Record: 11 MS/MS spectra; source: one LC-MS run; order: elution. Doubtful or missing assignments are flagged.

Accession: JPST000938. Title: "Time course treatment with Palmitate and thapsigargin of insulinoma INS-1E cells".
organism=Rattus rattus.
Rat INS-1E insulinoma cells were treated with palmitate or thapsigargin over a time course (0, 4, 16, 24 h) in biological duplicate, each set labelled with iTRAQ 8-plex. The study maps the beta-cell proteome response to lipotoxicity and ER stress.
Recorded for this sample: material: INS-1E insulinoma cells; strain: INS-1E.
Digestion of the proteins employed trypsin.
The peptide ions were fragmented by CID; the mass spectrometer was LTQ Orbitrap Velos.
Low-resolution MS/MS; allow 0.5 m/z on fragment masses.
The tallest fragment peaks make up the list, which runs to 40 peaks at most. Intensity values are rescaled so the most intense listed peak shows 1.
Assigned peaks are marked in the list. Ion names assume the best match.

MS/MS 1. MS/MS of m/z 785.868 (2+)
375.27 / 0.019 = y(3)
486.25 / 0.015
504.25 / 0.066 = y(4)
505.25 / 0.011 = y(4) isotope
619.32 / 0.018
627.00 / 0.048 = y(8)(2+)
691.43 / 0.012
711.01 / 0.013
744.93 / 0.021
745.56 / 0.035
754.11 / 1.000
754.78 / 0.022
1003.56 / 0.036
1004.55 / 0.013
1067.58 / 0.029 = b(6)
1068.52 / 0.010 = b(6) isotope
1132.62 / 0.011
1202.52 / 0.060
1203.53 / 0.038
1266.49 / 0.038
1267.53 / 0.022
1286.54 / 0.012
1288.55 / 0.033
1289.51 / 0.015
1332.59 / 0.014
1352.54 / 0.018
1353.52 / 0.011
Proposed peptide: [+42.0106]-M[+15.9949]ESNK[+304.2054]DEAER, probable
Source protein: DnaJ (Hsp40) homolog, subfamily B, member 12 (Dnajb12, Q5FVC4)
Order not shown by the fragments: M1-E2, S3-D6, A8-R10

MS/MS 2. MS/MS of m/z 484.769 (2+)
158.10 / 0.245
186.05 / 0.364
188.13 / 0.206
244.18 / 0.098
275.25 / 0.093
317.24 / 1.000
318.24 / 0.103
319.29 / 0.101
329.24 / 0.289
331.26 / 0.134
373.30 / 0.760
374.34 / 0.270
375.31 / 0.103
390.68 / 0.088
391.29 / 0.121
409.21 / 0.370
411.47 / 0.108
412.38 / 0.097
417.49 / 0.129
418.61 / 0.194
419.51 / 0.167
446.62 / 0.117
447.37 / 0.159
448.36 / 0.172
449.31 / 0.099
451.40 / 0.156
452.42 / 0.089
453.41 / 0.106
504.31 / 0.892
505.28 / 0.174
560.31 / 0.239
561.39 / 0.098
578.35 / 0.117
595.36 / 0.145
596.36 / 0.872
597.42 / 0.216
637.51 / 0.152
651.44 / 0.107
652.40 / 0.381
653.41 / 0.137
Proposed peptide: no peptide assigned

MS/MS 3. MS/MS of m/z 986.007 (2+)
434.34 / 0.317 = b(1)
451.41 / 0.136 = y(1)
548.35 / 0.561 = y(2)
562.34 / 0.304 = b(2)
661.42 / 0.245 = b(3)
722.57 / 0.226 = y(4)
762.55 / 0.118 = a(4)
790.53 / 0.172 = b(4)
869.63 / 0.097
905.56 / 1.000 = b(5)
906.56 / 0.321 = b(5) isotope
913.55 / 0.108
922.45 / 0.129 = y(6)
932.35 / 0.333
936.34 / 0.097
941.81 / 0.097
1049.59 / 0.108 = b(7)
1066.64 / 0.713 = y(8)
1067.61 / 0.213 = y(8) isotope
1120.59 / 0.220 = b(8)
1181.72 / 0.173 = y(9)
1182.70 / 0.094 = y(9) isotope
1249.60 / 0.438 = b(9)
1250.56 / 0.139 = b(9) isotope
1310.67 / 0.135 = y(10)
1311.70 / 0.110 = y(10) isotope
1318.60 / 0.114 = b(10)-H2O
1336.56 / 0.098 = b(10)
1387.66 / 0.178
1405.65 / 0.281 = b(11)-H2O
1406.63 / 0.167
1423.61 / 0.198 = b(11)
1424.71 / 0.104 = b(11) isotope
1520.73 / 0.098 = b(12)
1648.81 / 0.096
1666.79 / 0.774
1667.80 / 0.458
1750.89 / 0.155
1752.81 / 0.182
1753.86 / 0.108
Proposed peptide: [+304.2054]-EQVEDSGAESSPK[+304.2054], secure
Source protein: Golgin B1 (Golgb1, G3V6A8)
Order not shown by the fragments: S6-G7

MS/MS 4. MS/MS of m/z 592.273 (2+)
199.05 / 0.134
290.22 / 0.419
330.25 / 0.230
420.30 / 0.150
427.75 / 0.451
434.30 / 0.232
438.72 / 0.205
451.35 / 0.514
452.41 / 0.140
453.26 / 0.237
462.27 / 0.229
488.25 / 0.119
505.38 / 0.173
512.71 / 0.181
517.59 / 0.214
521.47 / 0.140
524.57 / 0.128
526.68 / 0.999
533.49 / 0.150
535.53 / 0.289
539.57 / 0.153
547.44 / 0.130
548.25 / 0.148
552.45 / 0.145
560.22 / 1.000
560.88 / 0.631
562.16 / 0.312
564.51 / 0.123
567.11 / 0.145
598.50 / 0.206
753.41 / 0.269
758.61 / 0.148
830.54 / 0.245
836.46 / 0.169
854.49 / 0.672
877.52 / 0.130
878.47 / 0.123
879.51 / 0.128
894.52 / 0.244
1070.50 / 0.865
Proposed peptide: no peptide assigned

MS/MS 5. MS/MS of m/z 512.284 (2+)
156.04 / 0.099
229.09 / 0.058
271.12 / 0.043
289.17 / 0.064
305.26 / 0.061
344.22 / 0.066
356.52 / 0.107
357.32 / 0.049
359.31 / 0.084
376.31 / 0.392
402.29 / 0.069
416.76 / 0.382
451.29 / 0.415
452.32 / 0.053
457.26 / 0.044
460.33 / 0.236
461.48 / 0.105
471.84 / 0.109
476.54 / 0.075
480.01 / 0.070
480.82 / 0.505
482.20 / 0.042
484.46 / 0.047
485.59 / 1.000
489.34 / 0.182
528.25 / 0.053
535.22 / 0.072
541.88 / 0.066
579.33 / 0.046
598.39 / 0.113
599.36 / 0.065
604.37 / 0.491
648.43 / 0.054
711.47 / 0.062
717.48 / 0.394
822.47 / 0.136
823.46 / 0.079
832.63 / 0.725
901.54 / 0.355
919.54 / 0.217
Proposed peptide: no reliable match

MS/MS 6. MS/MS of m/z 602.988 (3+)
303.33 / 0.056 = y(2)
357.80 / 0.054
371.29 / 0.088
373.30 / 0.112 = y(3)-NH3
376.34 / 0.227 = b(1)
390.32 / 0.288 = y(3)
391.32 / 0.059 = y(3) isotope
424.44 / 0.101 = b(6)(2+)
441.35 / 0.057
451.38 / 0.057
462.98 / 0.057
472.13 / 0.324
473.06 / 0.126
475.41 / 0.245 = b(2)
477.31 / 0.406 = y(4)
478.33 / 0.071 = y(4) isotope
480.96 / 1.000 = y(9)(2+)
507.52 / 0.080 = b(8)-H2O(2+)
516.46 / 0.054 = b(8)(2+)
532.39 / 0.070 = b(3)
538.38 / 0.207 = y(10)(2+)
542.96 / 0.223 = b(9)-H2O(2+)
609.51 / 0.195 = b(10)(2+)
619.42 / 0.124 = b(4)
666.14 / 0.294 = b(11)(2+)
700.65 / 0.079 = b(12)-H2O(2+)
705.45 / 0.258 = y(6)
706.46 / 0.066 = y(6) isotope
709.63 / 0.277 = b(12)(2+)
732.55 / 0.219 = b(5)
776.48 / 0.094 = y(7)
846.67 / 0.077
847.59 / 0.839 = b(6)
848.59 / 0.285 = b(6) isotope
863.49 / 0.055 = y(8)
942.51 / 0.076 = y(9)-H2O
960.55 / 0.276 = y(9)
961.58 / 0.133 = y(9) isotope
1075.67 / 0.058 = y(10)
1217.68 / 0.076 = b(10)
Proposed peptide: [+304.2054]-AVGSLDPSADLSSQR, secure
Source protein: protein-tyrosine-phosphatase (Ptprt, A0ABK0M3K7)
Order not shown by the fragments: Q14-R15

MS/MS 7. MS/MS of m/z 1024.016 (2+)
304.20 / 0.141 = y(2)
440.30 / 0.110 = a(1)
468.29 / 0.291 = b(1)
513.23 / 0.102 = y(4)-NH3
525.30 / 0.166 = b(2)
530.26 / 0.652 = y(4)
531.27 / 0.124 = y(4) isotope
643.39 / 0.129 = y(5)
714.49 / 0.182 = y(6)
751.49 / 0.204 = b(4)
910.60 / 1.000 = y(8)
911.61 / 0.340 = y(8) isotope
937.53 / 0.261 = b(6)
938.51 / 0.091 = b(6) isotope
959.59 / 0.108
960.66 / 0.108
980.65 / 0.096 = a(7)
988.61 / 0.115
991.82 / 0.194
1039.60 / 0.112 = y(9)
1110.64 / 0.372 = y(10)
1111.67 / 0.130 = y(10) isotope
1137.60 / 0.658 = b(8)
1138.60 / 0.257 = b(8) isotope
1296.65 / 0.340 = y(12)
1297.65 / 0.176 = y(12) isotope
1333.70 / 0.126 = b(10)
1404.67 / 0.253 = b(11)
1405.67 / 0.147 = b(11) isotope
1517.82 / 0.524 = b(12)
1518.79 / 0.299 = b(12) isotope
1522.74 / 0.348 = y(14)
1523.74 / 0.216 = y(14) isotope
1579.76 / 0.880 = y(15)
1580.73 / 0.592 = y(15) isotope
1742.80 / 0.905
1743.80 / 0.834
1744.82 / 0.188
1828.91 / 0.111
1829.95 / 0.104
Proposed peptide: [+304.2054]-YGPEGEAEPVAIPEER, secure
Source protein: DNA polymerase subunit gamma-1 (Polg, Q9QYV8)
Order not shown by the fragments: P3-E4, G5-E6, P9-V10, P13-E14, E15-R16

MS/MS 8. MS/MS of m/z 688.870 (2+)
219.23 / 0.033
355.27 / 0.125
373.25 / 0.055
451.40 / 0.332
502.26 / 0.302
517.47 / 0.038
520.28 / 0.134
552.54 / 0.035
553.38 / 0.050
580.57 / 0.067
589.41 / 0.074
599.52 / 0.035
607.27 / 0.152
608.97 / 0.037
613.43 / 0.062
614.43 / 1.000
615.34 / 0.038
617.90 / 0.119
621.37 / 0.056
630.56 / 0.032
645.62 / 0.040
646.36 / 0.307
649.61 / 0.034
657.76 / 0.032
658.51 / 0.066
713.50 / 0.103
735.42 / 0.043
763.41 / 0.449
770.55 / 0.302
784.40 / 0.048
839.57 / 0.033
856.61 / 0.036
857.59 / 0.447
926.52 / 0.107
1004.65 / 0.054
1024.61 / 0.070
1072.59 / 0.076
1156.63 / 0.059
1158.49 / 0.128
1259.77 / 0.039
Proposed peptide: unidentified

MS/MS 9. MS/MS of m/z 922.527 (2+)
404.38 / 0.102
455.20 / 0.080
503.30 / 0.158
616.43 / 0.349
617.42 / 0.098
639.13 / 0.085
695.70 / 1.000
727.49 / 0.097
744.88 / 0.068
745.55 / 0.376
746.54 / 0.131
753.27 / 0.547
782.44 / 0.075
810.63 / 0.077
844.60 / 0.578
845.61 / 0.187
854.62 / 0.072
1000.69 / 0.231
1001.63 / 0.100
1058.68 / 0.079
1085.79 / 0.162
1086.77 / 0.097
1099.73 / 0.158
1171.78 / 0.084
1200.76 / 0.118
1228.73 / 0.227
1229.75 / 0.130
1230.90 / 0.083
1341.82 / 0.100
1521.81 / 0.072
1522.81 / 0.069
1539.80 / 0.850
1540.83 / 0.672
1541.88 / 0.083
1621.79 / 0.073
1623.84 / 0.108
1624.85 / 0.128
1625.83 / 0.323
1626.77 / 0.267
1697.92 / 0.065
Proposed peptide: no reliable match

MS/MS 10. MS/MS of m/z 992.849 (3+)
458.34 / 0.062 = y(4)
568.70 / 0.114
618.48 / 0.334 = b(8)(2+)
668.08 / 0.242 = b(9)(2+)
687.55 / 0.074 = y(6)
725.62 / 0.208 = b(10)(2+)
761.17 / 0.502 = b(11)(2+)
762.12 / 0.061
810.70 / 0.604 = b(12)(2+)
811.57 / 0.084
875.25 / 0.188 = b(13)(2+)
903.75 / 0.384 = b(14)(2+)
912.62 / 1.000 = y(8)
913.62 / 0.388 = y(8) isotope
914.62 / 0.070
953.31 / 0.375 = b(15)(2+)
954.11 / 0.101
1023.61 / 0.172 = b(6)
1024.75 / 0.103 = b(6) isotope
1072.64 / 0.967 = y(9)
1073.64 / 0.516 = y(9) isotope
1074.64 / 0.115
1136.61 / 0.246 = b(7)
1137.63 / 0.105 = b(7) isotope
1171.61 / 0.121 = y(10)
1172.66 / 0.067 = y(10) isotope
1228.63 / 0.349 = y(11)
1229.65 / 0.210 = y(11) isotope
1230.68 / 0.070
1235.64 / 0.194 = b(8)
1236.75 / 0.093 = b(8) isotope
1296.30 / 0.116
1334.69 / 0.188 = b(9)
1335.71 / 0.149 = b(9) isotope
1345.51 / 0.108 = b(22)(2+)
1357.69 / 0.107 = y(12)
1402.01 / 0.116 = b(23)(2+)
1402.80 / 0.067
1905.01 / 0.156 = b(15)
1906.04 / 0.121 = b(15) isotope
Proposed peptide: [+304.2054]-IC[+57.0215]DGC[+57.0215]IIVVDAVEGVC[+57.0215]PQTQAVLR, probable
Source protein: Elongation factor-like GTPase 1 (Efl1, A6JCK4)
Order not shown by the fragments: I1-I6, P17-Q18, T19-Q20, A21-V22

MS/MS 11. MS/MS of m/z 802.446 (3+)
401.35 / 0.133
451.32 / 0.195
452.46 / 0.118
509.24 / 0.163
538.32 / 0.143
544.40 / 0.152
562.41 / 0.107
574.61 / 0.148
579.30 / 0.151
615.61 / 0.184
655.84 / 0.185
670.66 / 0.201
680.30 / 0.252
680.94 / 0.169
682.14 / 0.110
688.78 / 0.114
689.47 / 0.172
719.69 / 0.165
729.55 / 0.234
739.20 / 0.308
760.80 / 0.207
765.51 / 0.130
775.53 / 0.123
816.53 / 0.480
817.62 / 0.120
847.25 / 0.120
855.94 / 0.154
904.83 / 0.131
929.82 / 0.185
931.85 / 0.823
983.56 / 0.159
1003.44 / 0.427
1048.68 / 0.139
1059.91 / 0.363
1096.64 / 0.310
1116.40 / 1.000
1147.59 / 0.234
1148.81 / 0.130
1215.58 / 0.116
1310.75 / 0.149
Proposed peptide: no peptide assigned